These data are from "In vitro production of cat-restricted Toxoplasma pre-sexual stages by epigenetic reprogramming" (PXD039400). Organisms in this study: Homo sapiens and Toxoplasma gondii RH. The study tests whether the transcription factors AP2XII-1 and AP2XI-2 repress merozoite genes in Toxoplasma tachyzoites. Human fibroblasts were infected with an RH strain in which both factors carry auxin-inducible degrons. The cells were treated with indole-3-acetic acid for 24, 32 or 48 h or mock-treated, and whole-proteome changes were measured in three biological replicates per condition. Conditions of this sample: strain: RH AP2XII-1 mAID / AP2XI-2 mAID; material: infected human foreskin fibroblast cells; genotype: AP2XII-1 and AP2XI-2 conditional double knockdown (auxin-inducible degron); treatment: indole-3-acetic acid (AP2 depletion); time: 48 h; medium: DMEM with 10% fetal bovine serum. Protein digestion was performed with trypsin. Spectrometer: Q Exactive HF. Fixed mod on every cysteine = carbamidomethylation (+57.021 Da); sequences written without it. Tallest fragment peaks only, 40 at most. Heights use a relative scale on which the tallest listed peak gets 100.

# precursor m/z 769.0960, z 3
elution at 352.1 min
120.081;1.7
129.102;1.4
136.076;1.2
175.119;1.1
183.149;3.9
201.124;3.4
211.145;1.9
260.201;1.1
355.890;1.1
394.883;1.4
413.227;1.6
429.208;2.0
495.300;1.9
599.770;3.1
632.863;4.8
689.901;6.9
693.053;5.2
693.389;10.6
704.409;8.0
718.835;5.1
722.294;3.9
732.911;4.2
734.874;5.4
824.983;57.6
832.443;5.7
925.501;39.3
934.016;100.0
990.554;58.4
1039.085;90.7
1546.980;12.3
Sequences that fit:
1) DIPIW[Dioxidation]GTLIQYIRPVFVSR: 40%
Measured neutral mass: 2304.266 Da
Labelled peaks:
- 120.08: immonium F
- 136.08: immonium Y
- 175.12: y1
- 183.15: internal-IP-CO
- 201.12: a2
- 211.15: internal-IP
- 632.86: y10++
- 704.41: y6
- 824.98: y14++
- 925.50: y15-NH3++
- 934.02: y15++
- 990.55: y16++
- 1039.09: y17++